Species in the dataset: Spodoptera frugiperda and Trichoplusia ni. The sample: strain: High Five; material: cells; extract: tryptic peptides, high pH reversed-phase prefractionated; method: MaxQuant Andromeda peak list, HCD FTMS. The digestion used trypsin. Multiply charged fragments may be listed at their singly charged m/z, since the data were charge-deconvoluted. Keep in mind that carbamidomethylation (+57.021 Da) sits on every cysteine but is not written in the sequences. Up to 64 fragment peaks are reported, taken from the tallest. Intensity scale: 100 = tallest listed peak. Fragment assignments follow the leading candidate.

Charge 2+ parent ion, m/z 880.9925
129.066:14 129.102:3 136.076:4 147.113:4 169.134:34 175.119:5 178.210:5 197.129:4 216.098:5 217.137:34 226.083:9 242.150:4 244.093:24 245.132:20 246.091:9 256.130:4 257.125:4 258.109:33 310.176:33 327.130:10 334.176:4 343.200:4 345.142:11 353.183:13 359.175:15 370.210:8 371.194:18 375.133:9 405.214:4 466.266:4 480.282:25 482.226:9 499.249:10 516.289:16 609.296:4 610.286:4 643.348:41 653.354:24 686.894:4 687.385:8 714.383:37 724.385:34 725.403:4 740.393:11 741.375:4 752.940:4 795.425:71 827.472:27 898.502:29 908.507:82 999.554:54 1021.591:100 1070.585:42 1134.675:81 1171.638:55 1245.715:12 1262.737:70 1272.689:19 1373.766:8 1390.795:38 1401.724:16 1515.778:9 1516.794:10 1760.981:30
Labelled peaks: y1 175.119, y5 516.289, y6 653.354, y7 724.385, y8 795.425, y9 908.507, y10 1021.591, y11 1134.675, y12 1262.737, y13 1390.795, b2 129.066, b3 258.109, b4 371.194, b5 499.249, b7 740.393, y13-NH3 1373.766, y13-NH3²⁺ 687.385, b4-H2O 353.183, b5-NH3 482.226, b6-H2O 609.296, b6-NH3 610.286, b14-NH3²⁺ 714.383, a4 343.200, parent 1760.981, internal LQ 242.150, internal QQ 257.125, internal LQQ 370.210
Shortlist:
  GAELQQLLLAAHAQAAR - 0.99
Mass error: +0.6 ppm | Intensity explained: 55% | Bonds covered: 12 of 16 | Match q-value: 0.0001 | Protein match: Rho guanine nucleotide exchange factor 1-like isoform X1 (LOC113497288, A0A7E5VW62) | Location: 650-666 | Organism: Trichoplusia ni | Precursor neutral mass: 1759.970 Da